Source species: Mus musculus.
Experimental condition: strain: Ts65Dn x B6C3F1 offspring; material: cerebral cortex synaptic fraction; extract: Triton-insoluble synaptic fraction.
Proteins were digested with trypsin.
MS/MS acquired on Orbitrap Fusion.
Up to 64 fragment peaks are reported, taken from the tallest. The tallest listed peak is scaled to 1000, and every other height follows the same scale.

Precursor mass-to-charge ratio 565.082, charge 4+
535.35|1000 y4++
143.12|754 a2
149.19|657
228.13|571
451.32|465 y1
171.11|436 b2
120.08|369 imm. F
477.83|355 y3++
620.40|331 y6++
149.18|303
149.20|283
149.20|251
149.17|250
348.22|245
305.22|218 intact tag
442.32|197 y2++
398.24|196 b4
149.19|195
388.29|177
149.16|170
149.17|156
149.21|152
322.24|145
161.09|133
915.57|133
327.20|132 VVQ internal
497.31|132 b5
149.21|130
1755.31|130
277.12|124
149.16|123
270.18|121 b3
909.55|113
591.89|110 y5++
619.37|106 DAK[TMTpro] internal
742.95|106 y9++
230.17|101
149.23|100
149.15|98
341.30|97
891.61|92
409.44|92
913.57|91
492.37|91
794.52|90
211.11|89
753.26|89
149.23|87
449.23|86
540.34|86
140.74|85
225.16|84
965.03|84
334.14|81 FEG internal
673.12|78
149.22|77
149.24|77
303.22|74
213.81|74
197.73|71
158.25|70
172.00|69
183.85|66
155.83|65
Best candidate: AVVQVFEGTSGIDAK[TMTpro]K[TMTpro], secure
Modifications: a TMTpro tag on K15 and a TMTpro tag on K16
Explained intensity: 43%
Bond coverage: 11 of 15
From protein: V-type proton ATPase subunit B, brain isoform (Atp6v1b2, P62814)
Position in protein: 94-109
Observed mass: 2256.299 Da
Stretches of unproven order: A1-V2, F6-E7, G8-S10